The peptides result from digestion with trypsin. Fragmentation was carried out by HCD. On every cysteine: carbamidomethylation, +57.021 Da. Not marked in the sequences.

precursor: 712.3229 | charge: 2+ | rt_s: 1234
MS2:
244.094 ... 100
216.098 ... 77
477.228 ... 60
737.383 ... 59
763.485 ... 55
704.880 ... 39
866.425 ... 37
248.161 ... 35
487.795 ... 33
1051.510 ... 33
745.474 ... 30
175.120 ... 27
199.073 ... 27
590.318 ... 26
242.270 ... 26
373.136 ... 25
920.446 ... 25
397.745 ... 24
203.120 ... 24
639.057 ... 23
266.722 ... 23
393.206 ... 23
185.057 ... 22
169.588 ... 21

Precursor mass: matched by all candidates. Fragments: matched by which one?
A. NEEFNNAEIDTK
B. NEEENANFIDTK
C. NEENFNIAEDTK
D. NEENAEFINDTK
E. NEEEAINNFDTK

NEENAEFINDTK, candidate D. Ion types: b and y; matched: 4 for A, 5 for B, 4 for C, 8 for D and 4 for E.

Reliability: firm
Annotated peaks: 244.094 -> b2, 216.098 -> a2, 477.228 -> y4, 737.383 -> y6, 866.425 -> y7, 248.161 -> y2, 1051.510 -> y9, 590.318 -> y5, 373.136 -> b3, 920.446 -> y8-NH3